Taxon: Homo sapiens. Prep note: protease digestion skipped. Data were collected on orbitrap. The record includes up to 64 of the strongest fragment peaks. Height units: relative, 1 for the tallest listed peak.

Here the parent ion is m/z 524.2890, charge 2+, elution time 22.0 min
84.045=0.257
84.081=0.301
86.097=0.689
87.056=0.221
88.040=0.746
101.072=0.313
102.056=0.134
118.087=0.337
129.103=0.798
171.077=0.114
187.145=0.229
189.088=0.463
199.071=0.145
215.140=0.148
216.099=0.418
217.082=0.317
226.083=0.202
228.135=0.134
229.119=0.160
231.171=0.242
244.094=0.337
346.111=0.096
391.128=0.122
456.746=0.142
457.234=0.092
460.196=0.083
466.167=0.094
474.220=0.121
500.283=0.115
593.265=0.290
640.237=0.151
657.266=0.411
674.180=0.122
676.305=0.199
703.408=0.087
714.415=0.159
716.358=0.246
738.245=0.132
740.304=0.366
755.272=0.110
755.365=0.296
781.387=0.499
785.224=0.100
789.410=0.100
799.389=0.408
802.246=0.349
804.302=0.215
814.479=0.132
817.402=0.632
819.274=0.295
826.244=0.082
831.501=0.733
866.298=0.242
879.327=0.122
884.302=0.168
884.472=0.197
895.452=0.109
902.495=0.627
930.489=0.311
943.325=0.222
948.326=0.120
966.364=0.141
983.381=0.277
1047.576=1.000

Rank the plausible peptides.
SEKENKTIV - 99%

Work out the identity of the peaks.
imm. E-H2O = 84.045 | imm. K-NH3 = 84.081 | imm. L/I = 86.097 | imm. N = 87.056 | imm. E = 102.056 | y1 = 118.087 | a2 = 189.088 | b2-H2O = 199.071 | b2 = 217.082 | y2 = 231.171 | b8-H2O^2 = 456.746 | b8-NH3^2 = 457.234 | b4 = 474.220 | int. KENK = 500.283 | y6 = 703.408 | b6 = 716.358 | a7 = 789.410 | b7-H2O = 799.389 | y7-NH3 = 814.479 | b7 = 817.402 | y7 = 831.501 | a8 = 902.495 | b8 = 930.489 | p = 1047.576

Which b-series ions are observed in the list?
b2, b4, b6, b7 and b8.

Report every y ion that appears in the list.
y1, y2, y6 and y7.

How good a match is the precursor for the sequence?
Calculated m/z: 524.2877; error: +2.5 ppm.